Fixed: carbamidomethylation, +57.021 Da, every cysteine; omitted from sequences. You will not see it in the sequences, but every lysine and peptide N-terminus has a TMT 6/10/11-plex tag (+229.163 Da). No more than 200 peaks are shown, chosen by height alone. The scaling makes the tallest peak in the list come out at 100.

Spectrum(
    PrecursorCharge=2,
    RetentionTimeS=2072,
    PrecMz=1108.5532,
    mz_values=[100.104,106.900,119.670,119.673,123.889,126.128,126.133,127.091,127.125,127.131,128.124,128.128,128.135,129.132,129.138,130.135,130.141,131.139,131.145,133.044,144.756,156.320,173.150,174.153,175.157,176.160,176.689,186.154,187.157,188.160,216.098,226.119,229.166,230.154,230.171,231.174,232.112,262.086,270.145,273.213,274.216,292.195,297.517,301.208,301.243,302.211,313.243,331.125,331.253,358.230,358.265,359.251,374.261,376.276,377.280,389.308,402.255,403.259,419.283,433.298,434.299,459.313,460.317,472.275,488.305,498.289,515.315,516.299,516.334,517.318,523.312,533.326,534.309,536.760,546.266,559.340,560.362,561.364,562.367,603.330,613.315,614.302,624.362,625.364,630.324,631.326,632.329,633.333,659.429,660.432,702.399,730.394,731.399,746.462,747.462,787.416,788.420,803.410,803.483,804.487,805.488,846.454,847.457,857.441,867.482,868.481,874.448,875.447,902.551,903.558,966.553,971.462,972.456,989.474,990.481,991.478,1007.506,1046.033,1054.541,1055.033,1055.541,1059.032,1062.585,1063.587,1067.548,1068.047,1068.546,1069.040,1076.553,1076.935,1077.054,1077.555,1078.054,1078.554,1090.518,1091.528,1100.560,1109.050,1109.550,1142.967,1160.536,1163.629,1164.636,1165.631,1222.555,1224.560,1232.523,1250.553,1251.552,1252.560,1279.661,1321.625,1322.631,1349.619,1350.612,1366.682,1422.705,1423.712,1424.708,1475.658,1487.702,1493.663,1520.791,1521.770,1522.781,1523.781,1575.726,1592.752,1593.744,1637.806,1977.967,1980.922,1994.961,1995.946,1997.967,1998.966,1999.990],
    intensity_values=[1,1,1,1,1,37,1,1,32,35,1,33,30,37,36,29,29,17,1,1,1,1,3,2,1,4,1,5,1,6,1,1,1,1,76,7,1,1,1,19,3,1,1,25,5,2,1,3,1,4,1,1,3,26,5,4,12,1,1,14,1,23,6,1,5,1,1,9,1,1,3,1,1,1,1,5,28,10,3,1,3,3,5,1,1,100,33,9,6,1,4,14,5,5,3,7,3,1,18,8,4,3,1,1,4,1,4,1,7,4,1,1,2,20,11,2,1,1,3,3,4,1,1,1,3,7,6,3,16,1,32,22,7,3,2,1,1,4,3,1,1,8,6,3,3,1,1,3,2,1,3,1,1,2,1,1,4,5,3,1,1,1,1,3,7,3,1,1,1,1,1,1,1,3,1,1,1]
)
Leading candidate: ATNDVGSDTCVGSVTM(+15.99)K [secure, 99%]
Modifications: oxidation on M16
Monoisotopic mass: 2215.0866 Da
Precursor mass error: +2.4 ppm
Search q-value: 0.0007
Source protein: Titin (Ttn, A2ASS6)
Taxon: Mus musculus
Order not shown by the fragments: G12-S13
Marked peaks: 126.128 [tag reporter], 126.133 [tag reporter], 127.125 [tag reporter], 127.131 [tag reporter], 128.124 [tag reporter], 128.128 [tag reporter], 128.135 [tag reporter], 129.132 [tag reporter], 129.138 [tag reporter], 130.135 [tag reporter], 130.141 [tag reporter], 131.139 [tag reporter], 131.145 [tag reporter], 133.044 [immonium C(cam)], 216.098 [int. TN], 230.171 [intact tag], 231.174 [intact tag 13C], 262.086 [int. TC], 273.213 [a1], 274.216 [a1 13C], 301.208 [b1], 302.211 [b1 13C], 331.125 [int. TND], 358.265 [y1-18], 359.251 [y1-17], 374.261 [a2], 376.276 [y1], 377.280 [y1 13C], 402.255 [b2], 403.259 [b2 13C], 459.313 [y2-64], 460.317 [y2-64 13C], 488.305 [a3], 498.289 [b3-18], 516.299 [b3], 523.312 [y2], 560.362 [y3-64], 561.364 [y3-64 13C], 562.367 [y3-64 13C2], 603.330 [a4], 613.315 [b4-18], 614.302 [b4-17], 624.362 [y3], 625.364 [y3 13C], 631.326 [b4], 632.329 [b4 13C], 633.333 [b4 13C2], 659.429 [y4-64], 660.432 [y4-64 13C], 702.399 [a5], 730.394 [b5], 731.399 [b5 13C], 746.462 [y5-64], 747.462 [y5-64 13C], 787.416 [b6], 788.420 [b6 13C], 803.483 [y6-64], 804.487 [y6-64 13C], 805.488 [y6-64 13C2], 846.454 [a7], 847.457 [a7 13C], 867.482 [y6], 868.481 [y6 13C], 874.448 [b7], 875.447 [b7 13C], 902.551 [y7-64], 903.558 [y7-64 13C], 966.553 [y7], 971.462 [b8-18], 972.456 [b8-17], 989.474 [b8], 990.481 [b8 13C], 991.478 [b8 13C2], 1062.585 [y8-64], 1063.587 [y8-64 13C], 1076.553 [precursor-64^2], 1077.054 [precursor-64^2 13C], 1077.555 [precursor-64^2 13C2], 1078.054 [precursor-64^2 13C3], 1090.518 [b9], 1091.528 [b9 13C], 1163.629 [y9-64], 1164.636 [y9-64 13C], 1165.631 [y9-64 13C2], 1222.555 [a10], 1250.553 [b10], 1251.552 [b10 13C], 1252.560 [b10 13C2], 1321.625 [a11], 1322.631 [a11 13C], 1349.619 [b11], 1350.612 [b11 13C], 1422.705 [y12-64], 1423.712 [y12-64 13C], 1424.708 [y12-64 13C2], 1475.658 [b13-18], 1493.663 [b13], 1521.770 [y13-64], 1575.726 [b14-17], 1592.752 [b14], 1593.744 [b14 13C]

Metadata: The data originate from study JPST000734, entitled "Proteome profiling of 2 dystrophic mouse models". The sample was sourced from Mus musculus. Experimental condition: strain: C57BL/6 background; material: tibialis anterior muscle; health: mixed: healthy and Duchenne muscular dystrophy models; multiplexed genotypes: wild type, mdx, mdx52 (3 mice each); fraction: IEF fraction 25. The proteins had been digested by trypsin. Data were collected with HCD fragmentation on Q Exactive.